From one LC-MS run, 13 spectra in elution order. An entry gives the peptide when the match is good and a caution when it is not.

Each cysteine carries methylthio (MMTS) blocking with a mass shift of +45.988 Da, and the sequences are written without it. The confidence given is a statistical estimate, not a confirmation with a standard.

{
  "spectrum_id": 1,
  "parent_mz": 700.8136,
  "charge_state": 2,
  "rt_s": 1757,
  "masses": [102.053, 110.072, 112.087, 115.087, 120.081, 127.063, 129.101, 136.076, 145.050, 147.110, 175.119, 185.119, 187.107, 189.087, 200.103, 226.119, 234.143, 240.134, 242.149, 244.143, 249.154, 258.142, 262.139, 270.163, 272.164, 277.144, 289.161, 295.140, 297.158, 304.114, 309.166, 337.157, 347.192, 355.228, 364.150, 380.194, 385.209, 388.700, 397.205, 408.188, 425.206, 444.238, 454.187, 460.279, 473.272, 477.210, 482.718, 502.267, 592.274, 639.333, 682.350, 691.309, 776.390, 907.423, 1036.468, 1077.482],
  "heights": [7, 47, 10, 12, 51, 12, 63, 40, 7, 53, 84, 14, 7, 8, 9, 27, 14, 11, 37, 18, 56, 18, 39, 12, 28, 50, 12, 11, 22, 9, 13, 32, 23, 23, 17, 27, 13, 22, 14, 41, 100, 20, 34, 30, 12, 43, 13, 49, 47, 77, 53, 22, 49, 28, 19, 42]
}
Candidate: TDFEMHHNVNR isolated at M+1 (confidence 0.99)
Intensity explained: 33% | Observed mass: 1399.613 Da (M+1 peak)
Assignments:
- imm. H, 110.07
- imm. R-NH3, 112.09
- imm. F, 120.08
- y(1)+, 175.12
- a(2)+, 189.09
- y(2)+, 289.16
- b(3)+, 364.15
- y(6)++, 388.70
- y(4)+, 502.27
- y(9)++, 592.27
- y(5)+, 639.33
- p-H2O++, 691.31
- y(6)+, 776.39
- y(7)+, 907.42
- y(8)+, 1036.47

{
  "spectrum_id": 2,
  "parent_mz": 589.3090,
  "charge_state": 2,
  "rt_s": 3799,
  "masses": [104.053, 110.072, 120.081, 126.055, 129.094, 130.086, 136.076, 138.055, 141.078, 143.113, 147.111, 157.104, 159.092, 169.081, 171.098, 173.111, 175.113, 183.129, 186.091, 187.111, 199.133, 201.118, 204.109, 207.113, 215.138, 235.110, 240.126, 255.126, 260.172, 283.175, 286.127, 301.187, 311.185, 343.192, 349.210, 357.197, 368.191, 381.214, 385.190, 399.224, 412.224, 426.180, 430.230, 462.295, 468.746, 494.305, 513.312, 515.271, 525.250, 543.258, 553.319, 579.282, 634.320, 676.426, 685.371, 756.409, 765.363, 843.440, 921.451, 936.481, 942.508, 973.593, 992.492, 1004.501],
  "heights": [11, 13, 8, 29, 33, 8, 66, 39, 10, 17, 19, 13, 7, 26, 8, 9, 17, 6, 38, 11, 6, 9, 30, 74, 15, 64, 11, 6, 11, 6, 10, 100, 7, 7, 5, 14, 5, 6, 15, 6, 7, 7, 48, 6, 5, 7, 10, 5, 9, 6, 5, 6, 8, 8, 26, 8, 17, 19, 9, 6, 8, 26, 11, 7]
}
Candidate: AYVSAPMGVPGK isolated at M+1 (confidence 0.99)
Intensity explained: 40% | Observed mass: 1176.603 Da (M+1 peak)
Assignments:
- imm. M, 104.05
- y(1)-NH3+, 130.09
- imm. Y, 136.08
- y(1)+, 147.11
- a(2)+, 207.11
- b(2)+, 235.11
- y(3)-H2O+, 283.18
- y(3)+, 301.19
- y(7)++, 343.19
- internal PMGV, 385.19
- y(7)+, 685.37
- y(8)+, 756.41
- y(9)+, 843.44
- y(10)+, 942.51

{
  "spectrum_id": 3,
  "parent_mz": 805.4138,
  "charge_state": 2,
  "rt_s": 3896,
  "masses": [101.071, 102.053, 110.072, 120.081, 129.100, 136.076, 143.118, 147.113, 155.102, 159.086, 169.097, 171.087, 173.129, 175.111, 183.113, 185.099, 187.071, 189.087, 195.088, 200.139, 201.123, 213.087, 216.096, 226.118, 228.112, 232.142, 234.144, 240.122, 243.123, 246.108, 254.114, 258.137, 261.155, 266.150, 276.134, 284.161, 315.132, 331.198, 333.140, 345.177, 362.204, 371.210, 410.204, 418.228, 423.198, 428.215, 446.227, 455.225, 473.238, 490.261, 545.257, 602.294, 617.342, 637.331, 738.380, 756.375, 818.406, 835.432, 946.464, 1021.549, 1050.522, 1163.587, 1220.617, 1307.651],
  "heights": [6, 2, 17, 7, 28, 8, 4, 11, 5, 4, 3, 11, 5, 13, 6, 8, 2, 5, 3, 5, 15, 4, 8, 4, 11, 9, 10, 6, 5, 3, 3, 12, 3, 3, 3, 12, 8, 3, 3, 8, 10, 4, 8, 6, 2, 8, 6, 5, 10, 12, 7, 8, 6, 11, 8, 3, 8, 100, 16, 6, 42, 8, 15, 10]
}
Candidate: LSTSGLSQPTFQQSK isolated at M+1 (confidence 0.99)
Intensity explained: 63% | Observed mass: 1608.813 Da (M+1 peak)
Assignments:
- imm. Q, 101.07
- imm. F, 120.08
- y(1)+, 147.11
- a(2)+, 173.13
- b(2)-H2O+, 183.11
- internal ST, 189.09
- b(2)+, 201.12
- internal SQ, 216.10
- internal QP, 226.12
- y(2)+, 234.14
- internal TSG, 246.11
- internal FQ, 276.13
- b(3)-H2O+, 284.16
- internal STSG, 333.14
- y(3)-NH3+, 345.18
- y(3)+, 362.20
- a(5)+, 418.23
- b(5)-H2O+, 428.22
- b(5)+, 446.23
- y(4)-NH3+, 473.24
- y(4)+, 490.26
- y(11)-NH3++, 602.29
- y(5)+, 637.33
- y(6)+, 738.38
- y(7)-NH3+, 818.41
- y(7)+, 835.43
- y(8)-NH3+, 946.46
- y(9)+, 1050.52
- y(10)+, 1163.59
- y(11)+, 1220.62
- y(12)+, 1307.65

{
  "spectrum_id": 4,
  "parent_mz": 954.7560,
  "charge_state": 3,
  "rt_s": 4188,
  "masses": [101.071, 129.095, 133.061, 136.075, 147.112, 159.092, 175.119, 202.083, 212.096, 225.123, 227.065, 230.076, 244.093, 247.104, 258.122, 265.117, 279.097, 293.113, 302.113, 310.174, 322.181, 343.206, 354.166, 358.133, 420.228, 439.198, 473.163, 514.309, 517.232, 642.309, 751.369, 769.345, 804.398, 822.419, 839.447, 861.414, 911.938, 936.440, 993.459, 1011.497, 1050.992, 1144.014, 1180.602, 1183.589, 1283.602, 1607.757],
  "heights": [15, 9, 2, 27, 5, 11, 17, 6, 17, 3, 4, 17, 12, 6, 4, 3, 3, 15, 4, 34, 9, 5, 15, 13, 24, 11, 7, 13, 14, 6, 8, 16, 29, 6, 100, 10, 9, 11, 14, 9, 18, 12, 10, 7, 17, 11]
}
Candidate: NDQDTWDYTNPNLSGQGDPGGNPNKR isolated at M+2 (confidence 0.99)
Intensity explained: 67% | Observed mass: 2861.246 Da (M+2 peak)
Assignments:
- imm. Q, 101.07
- imm. Y, 136.08
- imm. W, 159.09
- y(1)+, 175.12
- a(2)+, 202.08
- b(2)+, 230.08
- internal DQ, 244.09
- internal YT, 265.12
- internal DY, 279.10
- internal WD, 302.11
- b(3)+, 358.13
- y(8)++, 420.23
- b(4)+, 473.16
- y(4)+, 514.31
- y(13)++, 642.31
- y(16)++, 804.40
- y(8)-NH3+, 822.42
- y(8)+, 839.45
- y(17)++, 861.41
- y(18)++, 911.94
- y(19)++, 993.46
- y(10)+, 1011.50
- y(20)++, 1050.99
- y(21)++, 1144.01
- y(13)+, 1283.60
- y(16)+, 1607.76

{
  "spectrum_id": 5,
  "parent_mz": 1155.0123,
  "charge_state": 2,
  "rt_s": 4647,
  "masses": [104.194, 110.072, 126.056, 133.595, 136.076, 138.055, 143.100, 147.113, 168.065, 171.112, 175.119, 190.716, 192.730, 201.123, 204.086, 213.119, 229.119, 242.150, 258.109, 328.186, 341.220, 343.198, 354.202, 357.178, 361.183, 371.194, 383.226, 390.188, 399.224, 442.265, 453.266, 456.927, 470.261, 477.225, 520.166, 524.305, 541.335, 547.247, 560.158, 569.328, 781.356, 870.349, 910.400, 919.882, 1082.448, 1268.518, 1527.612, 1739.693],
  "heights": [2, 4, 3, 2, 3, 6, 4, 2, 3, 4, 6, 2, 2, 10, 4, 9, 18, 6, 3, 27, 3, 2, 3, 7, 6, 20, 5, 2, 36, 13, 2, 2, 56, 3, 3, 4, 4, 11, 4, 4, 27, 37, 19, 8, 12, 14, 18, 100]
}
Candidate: DLVAAVPDMQGEGDEPHGEGER isolated at M+1 (confidence 0.99)
Intensity explained: 81% | Observed mass: 2308.010 Da (M+1 peak)
Assignments:
- imm. H, 110.07
- internal VA, 171.11
- y(1)+, 175.12
- a(2)+, 201.12
- b(2)+, 229.12
- internal VAA, 242.15
- b(3)+, 328.19
- internal VAAV, 341.22
- y(3)+, 361.18
- b(4)+, 399.22
- a(5)+, 442.27
- b(5)+, 470.26
- a(6)+, 541.34
- y(5)+, 547.25
- b(6)+, 569.33
- y(7)+, 781.36
- y(16)++, 870.35
- y(8)+, 910.40
- y(17)++, 919.88
- y(10)+, 1082.45
- y(12)+, 1268.52
- y(14)+, 1527.61
- y(16)+, 1739.69

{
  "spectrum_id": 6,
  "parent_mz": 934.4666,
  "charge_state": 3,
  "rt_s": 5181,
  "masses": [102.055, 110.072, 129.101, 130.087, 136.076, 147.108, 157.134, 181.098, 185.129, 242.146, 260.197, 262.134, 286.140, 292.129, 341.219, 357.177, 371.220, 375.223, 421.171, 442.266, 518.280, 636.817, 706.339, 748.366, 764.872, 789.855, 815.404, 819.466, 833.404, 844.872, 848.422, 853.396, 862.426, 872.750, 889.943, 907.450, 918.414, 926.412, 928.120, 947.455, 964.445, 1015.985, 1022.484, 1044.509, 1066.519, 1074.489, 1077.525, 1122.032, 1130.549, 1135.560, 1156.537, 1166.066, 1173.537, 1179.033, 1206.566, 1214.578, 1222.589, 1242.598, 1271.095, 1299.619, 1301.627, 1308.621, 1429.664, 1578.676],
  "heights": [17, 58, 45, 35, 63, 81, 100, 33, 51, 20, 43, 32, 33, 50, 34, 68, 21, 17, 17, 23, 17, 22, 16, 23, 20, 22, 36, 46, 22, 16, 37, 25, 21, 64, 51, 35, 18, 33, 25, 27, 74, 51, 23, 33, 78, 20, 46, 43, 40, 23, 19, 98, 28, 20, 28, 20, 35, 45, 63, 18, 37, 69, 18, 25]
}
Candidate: ALGDLAQTHDLHVQSHISETEEELK isolated at M+1 (confidence 0.99)
Intensity explained: 67% | Observed mass: 2800.378 Da (M+1 peak)
Assignments:
- imm. E, 102.06
- imm. H, 110.07
- y(1)-H2O+, 129.10
- y(1)-NH3+, 130.09
- a(2)+, 157.13
- b(2)+, 185.13
- b(3)+, 242.15
- y(2)+, 260.20
- internal LGD, 286.14
- b(4)+, 357.18
- y(3)-H2O+, 371.22
- y(4)+, 518.28
- b(12)++, 636.82
- y(12)-H2O++, 706.34
- y(6)+, 748.37
- y(13)++, 764.87
- y(14)++, 833.40
- b(16)++, 862.43
- y(23)+++, 872.75
- y(15)++, 889.94
- b(9)+, 907.45
- p-H2O+++, 928.12
- y(16)++, 947.46
- y(8)+, 964.45
- y(17)++, 1015.99
- b(10)+, 1022.48
- y(18)++, 1066.52
- y(9)+, 1077.53
- y(19)-NH3++, 1122.03
- y(19)++, 1130.55
- b(11)+, 1135.56
- y(20)++, 1166.07
- b(22)++, 1206.57
- y(10)+, 1214.58
- y(21)++, 1222.59
- b(23)++, 1271.10
- y(23)-H2O++, 1299.62
- y(11)+, 1301.63
- y(23)++, 1308.62
- y(12)+, 1429.66

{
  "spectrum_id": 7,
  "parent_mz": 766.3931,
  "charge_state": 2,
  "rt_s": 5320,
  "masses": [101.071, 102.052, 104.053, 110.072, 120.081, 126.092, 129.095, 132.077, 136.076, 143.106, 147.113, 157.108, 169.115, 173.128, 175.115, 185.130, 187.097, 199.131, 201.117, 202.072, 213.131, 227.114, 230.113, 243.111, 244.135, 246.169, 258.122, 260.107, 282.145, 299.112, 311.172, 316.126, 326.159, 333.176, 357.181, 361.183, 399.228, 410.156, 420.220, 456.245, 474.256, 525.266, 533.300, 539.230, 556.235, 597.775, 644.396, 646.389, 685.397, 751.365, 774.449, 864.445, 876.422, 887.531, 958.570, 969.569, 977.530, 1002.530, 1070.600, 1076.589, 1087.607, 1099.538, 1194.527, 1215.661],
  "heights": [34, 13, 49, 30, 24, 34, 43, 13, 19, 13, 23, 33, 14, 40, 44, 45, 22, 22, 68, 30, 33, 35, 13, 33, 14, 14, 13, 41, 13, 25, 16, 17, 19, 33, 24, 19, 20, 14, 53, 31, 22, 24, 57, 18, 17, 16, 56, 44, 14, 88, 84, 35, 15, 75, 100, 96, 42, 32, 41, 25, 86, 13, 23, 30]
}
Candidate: SNNQEALQILSSAR isolated at M+1 (confidence 0.75); or SN(deam)NQEALQILSSAR (confidence 0.05)
Either deamidation, or the instrument picked a heavier isotope.
Observed mass: 1530.772 Da (M+1 peak)
Assignments (best match):
- imm. Q, 101.07
- y(1)-H2O+, 157.11
- b(3)+, 316.13
- y(4)+, 420.22
- y(5)+, 533.30
- y(6)+, 646.39
- y(7)+, 774.45
- y(8)+, 887.53
- y(9)+, 958.57
- y(10)+, 1087.61
- y(11)+, 1215.66

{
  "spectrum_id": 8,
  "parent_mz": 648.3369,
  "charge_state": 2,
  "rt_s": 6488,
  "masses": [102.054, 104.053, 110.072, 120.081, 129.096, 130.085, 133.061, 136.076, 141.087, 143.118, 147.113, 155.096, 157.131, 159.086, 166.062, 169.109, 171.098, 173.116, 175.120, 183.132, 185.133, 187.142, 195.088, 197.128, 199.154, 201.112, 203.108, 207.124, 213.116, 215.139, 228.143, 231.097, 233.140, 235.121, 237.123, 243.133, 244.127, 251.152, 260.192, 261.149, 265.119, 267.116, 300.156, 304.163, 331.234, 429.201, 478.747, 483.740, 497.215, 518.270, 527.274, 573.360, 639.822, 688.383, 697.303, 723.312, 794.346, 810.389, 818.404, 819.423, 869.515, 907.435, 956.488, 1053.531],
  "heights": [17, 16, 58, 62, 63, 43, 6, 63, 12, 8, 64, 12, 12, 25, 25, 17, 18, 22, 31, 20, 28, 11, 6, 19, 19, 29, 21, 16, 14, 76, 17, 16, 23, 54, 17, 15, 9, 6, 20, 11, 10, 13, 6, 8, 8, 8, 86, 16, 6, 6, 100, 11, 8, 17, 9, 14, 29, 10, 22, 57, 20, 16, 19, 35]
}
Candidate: EIPHMDIEALK (confidence 0.99)
Mass error: +0.1 ppm | Intensity explained: 47% | Observed mass: 1294.659 Da | Cleavage: one end was not made by the enzyme
Assignments:
- a(1)+, 102.05
- imm. M, 104.05
- imm. H, 110.07
- y(1)-NH3+, 130.09
- y(1)+, 147.11
- internal PH-CO, 207.12
- a(2)+, 215.14
- internal PH, 235.12
- b(2)+, 243.13
- y(3)+, 331.23
- internal DIEA, 429.20
- y(8)++, 478.75
- internal HMDI, 497.22
- y(9)-H2O++, 518.27
- y(9)++, 527.27
- y(5)+, 573.36
- p-NH3++, 639.82
- y(6)+, 688.38
- b(6)+, 723.31
- y(7)+, 819.42
- y(8)+, 956.49
- y(9)+, 1053.53

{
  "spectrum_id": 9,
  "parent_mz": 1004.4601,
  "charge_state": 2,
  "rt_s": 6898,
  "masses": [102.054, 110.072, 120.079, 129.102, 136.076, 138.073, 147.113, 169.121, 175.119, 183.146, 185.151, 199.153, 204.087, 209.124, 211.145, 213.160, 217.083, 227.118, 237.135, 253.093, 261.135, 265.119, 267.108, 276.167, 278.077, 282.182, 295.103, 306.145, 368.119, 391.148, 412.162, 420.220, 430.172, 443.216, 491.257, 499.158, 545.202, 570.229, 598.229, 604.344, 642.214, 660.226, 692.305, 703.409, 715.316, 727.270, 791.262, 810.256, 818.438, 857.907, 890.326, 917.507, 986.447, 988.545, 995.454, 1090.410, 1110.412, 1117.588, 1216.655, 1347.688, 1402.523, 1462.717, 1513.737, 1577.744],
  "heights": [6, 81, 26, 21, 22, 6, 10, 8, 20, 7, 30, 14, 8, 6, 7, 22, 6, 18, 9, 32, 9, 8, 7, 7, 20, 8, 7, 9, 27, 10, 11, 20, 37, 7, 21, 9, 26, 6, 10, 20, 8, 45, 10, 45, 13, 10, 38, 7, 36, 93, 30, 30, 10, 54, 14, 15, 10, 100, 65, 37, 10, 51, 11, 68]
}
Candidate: YEHDDMVEAVDVLAGSTR isolated at M+1 (confidence 0.99)
Intensity explained: 76% | Observed mass: 2006.906 Da (M+1 peak)
Assignments:
- imm. E, 102.05
- imm. H, 110.07
- imm. Y, 136.08
- y(1)+, 175.12
- internal VL, 213.16
- internal HD, 253.09
- a(2)+, 265.12
- internal EH, 267.11
- y(2)+, 276.17
- internal HDD, 368.12
- b(3)-H2O+, 412.16
- y(4)+, 420.22
- b(3)+, 430.17
- y(5)+, 491.26
- internal HDDM, 499.16
- b(4)+, 545.20
- y(6)+, 604.34
- b(5)-H2O+, 642.21
- b(5)+, 660.23
- y(7)+, 703.41
- b(6)+, 791.26
- y(8)+, 818.44
- y(16)++, 857.91
- b(7)+, 890.33
- y(9)+, 917.51
- y(10)+, 988.55
- p-NH3++, 995.45
- b(9)+, 1090.41
- y(11)+, 1117.59
- y(12)+, 1216.66
- y(13)+, 1347.69
- y(14)+, 1462.72
- y(15)+, 1577.74

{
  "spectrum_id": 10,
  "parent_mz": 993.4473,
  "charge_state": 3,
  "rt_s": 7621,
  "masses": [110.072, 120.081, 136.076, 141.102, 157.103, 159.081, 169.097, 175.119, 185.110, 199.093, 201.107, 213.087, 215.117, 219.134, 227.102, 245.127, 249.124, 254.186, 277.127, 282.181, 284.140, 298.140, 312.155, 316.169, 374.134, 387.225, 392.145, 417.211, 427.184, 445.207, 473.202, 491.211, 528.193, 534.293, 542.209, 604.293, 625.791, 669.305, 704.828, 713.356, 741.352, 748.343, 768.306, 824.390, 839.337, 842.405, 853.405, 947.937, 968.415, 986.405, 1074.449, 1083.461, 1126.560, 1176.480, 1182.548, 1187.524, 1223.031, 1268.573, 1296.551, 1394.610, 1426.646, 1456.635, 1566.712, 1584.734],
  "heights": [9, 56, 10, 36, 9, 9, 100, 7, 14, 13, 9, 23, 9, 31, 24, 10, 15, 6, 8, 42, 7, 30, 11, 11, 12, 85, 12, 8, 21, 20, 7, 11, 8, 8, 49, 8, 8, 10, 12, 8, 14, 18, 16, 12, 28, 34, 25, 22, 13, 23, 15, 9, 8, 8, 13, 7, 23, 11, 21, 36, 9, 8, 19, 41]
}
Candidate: EFDVIHTPNQSSASAPDVDDPEAFPALS, carrying a sodium ion in place of a proton (+21.982 Da) at an undetermined site (confidence 0.90)
Observed mass: 2977.320 Da
Assignments:
- imm. H, 110.07
- imm. F, 120.08
- internal AP-CO, 141.10
- internal AP, 169.10
- internal PD, 213.09
- y(2)+, 219.13
- internal PE, 227.10
- internal FP, 245.13
- a(2)+, 249.12
- internal PAL, 282.18
- internal PEA, 298.14
- internal PDV, 312.16
- b(3)-H2O+, 374.13
- y(4)+, 387.23
- b(3)+, 392.15
- internal PDVD, 427.18
- internal PEAF, 445.21
- b(4)-H2O+, 473.20
- b(4)+, 491.21
- y(5)+, 534.29
- b(5)+, 604.29
- b(11)-H2O++, 625.79
- b(12)-H2O++, 669.31
- b(13)-H2O++, 704.83
- b(6)+, 741.35
- b(14)-H2O++, 748.34
- b(7)-H2O+, 824.39
- b(7)+, 842.41
- y(9)+, 968.42
- b(20)++, 1074.45
- y(10)+, 1083.46
- y(11)+, 1182.55
- b(22)++, 1187.52
- b(23)++, 1223.03
- b(11)+, 1268.57
- b(24)++, 1296.55
- y(13)+, 1394.61
- b(13)+, 1426.65
- b(15)-H2O+, 1566.71
- b(15)+, 1584.73

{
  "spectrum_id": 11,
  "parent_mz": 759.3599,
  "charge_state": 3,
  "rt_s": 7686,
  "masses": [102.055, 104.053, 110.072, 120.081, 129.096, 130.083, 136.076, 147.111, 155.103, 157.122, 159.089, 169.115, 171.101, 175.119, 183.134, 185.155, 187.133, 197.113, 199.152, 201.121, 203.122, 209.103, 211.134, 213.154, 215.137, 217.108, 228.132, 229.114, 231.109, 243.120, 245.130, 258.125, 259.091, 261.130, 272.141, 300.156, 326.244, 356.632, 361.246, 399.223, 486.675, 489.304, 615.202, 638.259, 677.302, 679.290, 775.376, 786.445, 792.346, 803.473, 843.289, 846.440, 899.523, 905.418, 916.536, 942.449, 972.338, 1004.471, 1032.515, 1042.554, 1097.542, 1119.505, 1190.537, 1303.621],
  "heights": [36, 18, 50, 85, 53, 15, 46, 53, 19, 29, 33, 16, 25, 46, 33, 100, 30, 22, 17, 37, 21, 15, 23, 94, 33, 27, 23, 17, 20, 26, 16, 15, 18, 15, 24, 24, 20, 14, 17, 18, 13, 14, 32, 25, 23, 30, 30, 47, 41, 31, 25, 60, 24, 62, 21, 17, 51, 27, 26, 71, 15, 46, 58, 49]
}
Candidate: AHEACGPMEIDSALNTVQTLK isolated at M+2 (confidence 0.99)
Intensity explained: 22% | Observed mass: 2275.058 Da (M+2 peak)
Assignments:
- imm. E, 102.06
- imm. M, 104.05
- imm. H, 110.07
- y(1)+, 147.11
- b(2)+, 209.10
- b(7)++, 356.63
- y(3)+, 361.25
- b(9)++, 486.68
- y(4)+, 489.30
- b(6)+, 615.20
- y(7)-NH3+, 786.45
- y(7)+, 803.47
- b(8)+, 843.29
- y(8)-NH3+, 899.52
- y(8)+, 916.54
- b(9)+, 972.34

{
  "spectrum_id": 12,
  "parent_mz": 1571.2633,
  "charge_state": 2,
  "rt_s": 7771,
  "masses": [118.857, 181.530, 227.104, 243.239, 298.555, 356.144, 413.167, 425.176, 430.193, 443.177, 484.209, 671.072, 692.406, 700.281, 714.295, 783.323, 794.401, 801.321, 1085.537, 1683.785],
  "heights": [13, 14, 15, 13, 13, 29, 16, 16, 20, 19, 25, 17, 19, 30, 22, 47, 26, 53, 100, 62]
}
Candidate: SPEEGAETPVYLALLPSDADGPHGQFVSEK isolated at M+1 (confidence 0.60)
Observed mass: 3140.512 Da (M+1 peak)
Assignments:
- internal PE, 227.10
- internal PEE, 356.14
- internal PEEG, 413.17
- b(4)+, 443.18
- b(7)+, 700.28
- b(8)-H2O+, 783.32
- y(7)+, 794.40
- b(8)+, 801.32
- y(10)+, 1085.54
- y(16)+, 1683.79

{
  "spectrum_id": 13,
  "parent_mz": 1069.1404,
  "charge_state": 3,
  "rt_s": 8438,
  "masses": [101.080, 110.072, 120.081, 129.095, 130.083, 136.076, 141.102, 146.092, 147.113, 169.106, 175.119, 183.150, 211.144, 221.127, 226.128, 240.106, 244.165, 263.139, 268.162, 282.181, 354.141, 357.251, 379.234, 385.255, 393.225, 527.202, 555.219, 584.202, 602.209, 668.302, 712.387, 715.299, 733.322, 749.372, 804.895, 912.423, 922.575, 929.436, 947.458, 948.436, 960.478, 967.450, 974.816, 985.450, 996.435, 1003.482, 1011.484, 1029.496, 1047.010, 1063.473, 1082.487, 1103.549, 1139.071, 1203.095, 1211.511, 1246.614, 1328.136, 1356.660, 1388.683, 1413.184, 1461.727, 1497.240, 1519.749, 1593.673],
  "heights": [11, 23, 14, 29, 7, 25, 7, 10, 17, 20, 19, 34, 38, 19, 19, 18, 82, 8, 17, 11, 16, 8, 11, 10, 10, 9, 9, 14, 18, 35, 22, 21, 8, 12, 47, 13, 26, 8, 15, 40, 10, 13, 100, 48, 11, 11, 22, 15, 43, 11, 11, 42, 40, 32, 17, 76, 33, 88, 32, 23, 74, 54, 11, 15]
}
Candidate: QQNSNLVYVCDPVMGDKWN(deam)GEGSMYVPK (confidence 0.85)
Mass error: -1.0 ppm | Intensity explained: 19% | Observed mass: 3204.399 Da
Assignments:
- imm. Y, 136.08
- y(1)+, 147.11
- y(2)+, 244.17
- b(3)-NH3+, 354.14
- b(5)-NH3+, 555.22
- b(6)-NH3+, 668.30
- b(8)-H2O+, 929.44
- b(8)+, 947.46
- y(17)++, 948.44
- y(9)+, 967.45
- b(9)-NH3+, 1029.50
- p-NH3+++, 1063.47
- y(10)+, 1082.49
- y(21)++, 1211.51

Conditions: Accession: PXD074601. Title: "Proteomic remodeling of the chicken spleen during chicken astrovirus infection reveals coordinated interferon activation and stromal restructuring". Taxonomy: Gallus gallus. The proteins had been digested by trypsin. Tandem mass spectra were obtained on Q Exactive.